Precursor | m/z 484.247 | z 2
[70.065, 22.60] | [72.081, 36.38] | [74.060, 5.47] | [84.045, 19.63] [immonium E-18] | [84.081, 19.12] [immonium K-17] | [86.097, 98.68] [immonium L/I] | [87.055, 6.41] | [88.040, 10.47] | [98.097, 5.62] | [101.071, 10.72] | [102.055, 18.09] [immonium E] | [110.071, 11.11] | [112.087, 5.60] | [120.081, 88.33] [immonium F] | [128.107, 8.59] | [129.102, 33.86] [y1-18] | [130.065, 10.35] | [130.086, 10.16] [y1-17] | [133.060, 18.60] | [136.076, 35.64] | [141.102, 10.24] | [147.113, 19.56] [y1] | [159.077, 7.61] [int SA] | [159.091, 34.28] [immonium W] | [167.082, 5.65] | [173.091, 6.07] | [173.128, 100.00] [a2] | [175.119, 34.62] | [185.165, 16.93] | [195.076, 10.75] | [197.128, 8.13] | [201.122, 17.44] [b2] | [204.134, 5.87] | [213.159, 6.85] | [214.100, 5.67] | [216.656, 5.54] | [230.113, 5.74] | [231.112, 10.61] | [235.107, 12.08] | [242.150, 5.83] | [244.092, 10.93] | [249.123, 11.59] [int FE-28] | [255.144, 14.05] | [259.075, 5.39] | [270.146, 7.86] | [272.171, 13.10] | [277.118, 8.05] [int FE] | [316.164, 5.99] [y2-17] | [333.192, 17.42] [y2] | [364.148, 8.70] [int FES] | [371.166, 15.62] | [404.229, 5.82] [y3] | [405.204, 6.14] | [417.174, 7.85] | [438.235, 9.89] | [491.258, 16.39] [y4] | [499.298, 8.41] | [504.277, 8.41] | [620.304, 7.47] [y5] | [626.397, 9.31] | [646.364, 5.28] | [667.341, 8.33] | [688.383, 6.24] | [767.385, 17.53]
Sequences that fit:
1. SLFESAWK | high, 99%
PTMs: none; Intensity explained: 53%; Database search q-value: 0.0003; Taxon: Homo sapiens; Observed mass: 966.479 Da

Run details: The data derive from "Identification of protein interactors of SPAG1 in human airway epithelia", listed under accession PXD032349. The origin of the sample is Homo sapiens. The protease used was trypsin. The measurements used Q Exactive HF as the mass spectrometer and HCD for fragmentation.